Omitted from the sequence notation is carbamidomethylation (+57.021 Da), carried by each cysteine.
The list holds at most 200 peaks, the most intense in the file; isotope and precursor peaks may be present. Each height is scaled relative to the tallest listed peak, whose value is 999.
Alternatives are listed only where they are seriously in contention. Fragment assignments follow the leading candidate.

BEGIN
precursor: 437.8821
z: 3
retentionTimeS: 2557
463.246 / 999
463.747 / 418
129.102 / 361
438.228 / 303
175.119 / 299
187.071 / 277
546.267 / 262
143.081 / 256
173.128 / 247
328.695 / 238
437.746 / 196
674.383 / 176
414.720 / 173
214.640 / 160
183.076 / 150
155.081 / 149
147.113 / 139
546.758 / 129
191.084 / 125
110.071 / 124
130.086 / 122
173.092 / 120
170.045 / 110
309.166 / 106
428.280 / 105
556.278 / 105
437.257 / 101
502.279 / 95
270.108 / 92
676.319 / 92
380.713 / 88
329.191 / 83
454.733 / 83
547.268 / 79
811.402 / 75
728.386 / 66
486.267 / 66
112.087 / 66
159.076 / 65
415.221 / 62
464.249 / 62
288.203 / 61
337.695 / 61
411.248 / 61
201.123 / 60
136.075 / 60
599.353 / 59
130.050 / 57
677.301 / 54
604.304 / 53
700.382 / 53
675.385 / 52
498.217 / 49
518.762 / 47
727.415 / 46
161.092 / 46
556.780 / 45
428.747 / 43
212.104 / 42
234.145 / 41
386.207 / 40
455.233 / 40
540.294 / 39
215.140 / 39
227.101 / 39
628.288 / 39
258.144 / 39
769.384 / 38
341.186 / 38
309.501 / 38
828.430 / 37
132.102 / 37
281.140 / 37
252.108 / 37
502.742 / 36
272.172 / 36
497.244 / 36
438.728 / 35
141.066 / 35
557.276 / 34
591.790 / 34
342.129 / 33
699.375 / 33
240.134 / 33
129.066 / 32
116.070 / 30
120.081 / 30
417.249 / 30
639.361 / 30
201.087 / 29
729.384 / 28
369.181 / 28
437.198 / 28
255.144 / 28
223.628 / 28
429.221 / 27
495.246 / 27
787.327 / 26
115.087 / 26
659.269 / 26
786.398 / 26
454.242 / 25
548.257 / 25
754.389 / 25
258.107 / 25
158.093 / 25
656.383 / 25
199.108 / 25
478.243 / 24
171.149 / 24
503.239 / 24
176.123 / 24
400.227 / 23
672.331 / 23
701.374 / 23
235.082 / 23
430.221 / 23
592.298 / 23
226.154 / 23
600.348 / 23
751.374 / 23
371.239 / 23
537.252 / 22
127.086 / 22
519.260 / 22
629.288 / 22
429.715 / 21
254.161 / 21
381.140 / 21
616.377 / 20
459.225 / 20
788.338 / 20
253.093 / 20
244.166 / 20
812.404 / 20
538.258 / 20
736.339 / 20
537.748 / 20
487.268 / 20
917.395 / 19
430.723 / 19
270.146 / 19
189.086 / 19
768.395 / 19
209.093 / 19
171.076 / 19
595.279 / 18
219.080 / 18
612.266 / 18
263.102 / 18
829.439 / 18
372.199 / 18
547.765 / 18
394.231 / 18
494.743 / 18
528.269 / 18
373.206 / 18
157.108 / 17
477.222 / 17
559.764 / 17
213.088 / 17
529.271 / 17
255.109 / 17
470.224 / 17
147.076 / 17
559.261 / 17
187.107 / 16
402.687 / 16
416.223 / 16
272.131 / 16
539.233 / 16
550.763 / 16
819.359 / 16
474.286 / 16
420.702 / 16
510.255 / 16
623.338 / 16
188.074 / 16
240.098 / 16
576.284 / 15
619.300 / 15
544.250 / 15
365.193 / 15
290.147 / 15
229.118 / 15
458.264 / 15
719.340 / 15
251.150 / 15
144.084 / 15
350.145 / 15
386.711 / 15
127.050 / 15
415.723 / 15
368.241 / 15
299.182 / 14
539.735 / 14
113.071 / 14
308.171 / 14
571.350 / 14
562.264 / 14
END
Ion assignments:
ion	m/z
y1 +R	175.12
y3^2 +PR	214.64
y5 +VE	656.38
y5^2	328.70
y6^2 +D	386.21
y7 +G	828.43
y7^2	414.72
y8^2 +P	463.25
y10^2 +GE	556.28
y11^2 +A	591.79
b2 +EA	201.09
b3 +G	258.11
y1-18	157.11
y1-17	158.09
y3-17	411.25
y4-17	540.29
y5-17	639.36
y6-17	754.39
y7-17	811.40
y8-18^2	454.24
y8-17^2	454.73
y9-18^2	518.76
b2-18	183.08
b3-18	240.10
a2	173.09
PGD internal	270.11
PGDVE internal	498.22
imm. R-17	112.09
y1 isotope	176.12
y3^2 isotope	215.14
y6^2 isotope	386.71
y7^2 isotope	415.22
y7^2 2nd isotope	415.72
y8-17^2 isotope	455.23
y8^2 isotope	463.75
y8^2 2nd isotope	464.25
y9-18^2 isotope	519.26
y10^2 isotope	556.78
y7-17 isotope	812.40
y7 isotope	829.44
Suggested sequence: EAGEPGDVEPRR (confidence 0.99)
Formula: C53H86N18O21; Calculated mass: 1310.6215 Da; Precursor mass error: +2.3 ppm; Share of listed intensity explained: 34%; Protein match: Ras GTPase-activating protein-binding protein 1 (G3bp1, P97855); Protein's organism: Mus musculus; Residues the ladder does not order: V8-E9, P10-R11

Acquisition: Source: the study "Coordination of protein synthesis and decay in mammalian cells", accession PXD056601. organism=Mus musculus. The digest was prepared with trypsin. Precursors were fragmented using HCD; instrument: Orbitrap Exploris 480.